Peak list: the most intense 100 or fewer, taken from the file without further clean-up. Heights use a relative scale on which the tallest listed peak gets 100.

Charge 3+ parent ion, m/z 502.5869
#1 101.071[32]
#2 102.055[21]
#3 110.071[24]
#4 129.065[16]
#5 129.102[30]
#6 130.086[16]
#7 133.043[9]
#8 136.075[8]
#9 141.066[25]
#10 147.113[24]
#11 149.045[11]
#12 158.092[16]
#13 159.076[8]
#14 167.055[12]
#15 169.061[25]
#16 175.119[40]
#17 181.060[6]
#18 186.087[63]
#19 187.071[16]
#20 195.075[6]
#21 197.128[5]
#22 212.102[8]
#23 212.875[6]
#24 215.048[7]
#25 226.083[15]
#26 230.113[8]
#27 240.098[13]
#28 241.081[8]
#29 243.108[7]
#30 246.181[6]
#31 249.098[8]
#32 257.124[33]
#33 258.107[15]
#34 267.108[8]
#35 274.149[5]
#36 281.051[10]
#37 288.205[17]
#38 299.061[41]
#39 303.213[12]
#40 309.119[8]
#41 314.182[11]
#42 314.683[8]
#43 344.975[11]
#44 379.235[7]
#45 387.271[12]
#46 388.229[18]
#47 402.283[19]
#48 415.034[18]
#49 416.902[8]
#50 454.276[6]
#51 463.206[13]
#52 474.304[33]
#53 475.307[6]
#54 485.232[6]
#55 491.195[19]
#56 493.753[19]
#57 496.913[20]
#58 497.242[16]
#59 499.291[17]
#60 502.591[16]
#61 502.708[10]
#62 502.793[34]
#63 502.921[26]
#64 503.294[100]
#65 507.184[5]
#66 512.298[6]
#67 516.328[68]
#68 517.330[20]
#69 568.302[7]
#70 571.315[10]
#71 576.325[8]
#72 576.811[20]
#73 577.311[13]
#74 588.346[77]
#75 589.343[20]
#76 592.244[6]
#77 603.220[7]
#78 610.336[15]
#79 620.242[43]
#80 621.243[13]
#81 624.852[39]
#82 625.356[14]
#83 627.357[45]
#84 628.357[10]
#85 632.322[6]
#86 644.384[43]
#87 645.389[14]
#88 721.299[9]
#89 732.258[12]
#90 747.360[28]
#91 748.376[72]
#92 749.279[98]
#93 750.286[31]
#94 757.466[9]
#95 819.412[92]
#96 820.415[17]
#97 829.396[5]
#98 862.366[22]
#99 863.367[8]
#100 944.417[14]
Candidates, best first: {"(-17.03)-QNQHEELQNVRK": "very strong, 99%"}
Molecular formula: C62H100N22O22 | Theoretical neutral mass: 1504.7383 Da | Intensity explained: 40% | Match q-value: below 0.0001 | Protein: Atlastin-2 (Atl2, Q6PA06) | Position in protein: 271-282 | Taxon: Mus musculus | Precursor neutral mass: 1504.739 Da | Order not shown by the fragments: Q1-N2
Peak annotations: b6 749.279, y4 516.328, y5-NH3 627.357, y5 644.384, b5 620.242, immonium Q 101.071, b6+i 750.286, y1-H2O 129.102, immonium H 110.071, y1 147.113, b7 862.366, immonium E 102.055, p-NH3(3+) 496.913, y4+i 517.330, y9(2+) 576.811, b4 491.195, y3 402.283, y4-NH3 499.291, p-NH3(3+)+i 497.242, y1-NH3 130.086, b2 226.083, y5+i 645.389, a4 463.206, b5+i 621.243, y9(2+)+i 577.311, b6-NH3 732.258, y2 303.213, y5-NH3(2+) 314.182, y5-NH3+i 628.357, y6 757.466, b7+i 863.367, y5-NH3(2+)+i 314.683, b5-NH3 603.220, y9-NH3(2+) 568.302, y6(2+) 379.235, a5 592.244, int(ELQN) 485.232, y10-NH3(2+) 632.322
Another precursor seems to contribute: ANAC(+57.02)NSVIR (2+), giving y1 175.119, b2 186.087, b3 257.124, y2 288.205, y3 387.271, y4 474.304, y5 588.346, y6 748.376, y7 819.412

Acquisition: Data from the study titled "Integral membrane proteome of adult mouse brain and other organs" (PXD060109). This sample is of Mus musculus origin. The sample: genotype: wild type; material: skeletal muscle; extract: integral membrane fraction (carbonate-extracted); time: adult. For digestion, trypsin was used.